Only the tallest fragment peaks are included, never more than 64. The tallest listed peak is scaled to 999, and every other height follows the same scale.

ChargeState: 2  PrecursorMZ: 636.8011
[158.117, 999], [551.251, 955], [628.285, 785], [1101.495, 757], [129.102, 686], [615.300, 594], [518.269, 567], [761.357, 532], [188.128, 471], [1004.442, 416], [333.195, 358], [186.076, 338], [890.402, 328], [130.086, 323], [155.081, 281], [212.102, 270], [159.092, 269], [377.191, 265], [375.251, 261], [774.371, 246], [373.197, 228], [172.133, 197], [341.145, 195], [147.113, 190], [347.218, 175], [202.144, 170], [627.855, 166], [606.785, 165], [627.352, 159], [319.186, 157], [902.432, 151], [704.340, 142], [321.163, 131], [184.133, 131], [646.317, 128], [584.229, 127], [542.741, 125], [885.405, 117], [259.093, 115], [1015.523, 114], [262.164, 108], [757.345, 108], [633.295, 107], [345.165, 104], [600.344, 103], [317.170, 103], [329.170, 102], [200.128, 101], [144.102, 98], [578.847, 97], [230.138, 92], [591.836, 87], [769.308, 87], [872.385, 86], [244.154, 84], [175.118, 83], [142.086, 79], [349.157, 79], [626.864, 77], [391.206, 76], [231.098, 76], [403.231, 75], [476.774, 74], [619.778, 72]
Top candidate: [Carbamyl]-KPNEGADGQWK
ID confidence: 0.99
Mods: carbamylation on the N-terminus; Chemical formula: C54H81N17O19; Theoretical neutral mass: 1271.5895 Da; Error: -1.4 ppm; Intensity explained: 48%; Bond coverage: 9 of 10; From protein: SERPINE1 mRNA-binding protein 1 (SERBP1, Q8NC51); Residues: 310-320; Taxon: Homo sapiens; Stretches of unproven order: G8-Q9
Fragment matches: 129.10 = y1-H2O, 130.09 = y1-NH3, 147.11 = y1, 159.09 = imm. W, 212.10 = PN internal, 333.20 = y2, 341.15 = PNE internal, 518.27 = y4, 542.74 = y10-NH3(2+), 551.25 = y10(2+), 584.23 = PNEGAD internal, 628.29 = precursor-NH3(2+), 633.30 = y5, 704.34 = y6, 761.36 = y7, 872.39 = y8-H2O, 890.40 = y8, 1004.44 = y9, 1101.50 = y10
Probable second peptide in the scan: EELQQQDVER, charge 2, m/z 637.30; its peaks: 175.12 = y1, 259.09 = b2, 403.23 = y3, 646.32 = y5, 774.37 = y6, 902.43 = y7

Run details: The sample originates from Homo sapiens. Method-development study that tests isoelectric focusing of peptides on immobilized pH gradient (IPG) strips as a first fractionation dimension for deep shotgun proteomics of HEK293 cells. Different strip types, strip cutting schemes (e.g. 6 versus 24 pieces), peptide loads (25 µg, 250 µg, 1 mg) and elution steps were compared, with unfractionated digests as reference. The sample: run type: fraction series; strain: HEK293; material: cells; dose: 250 µg peptide; fraction: 01. Digest: trypsin. MS2 fragmentation method: HCD.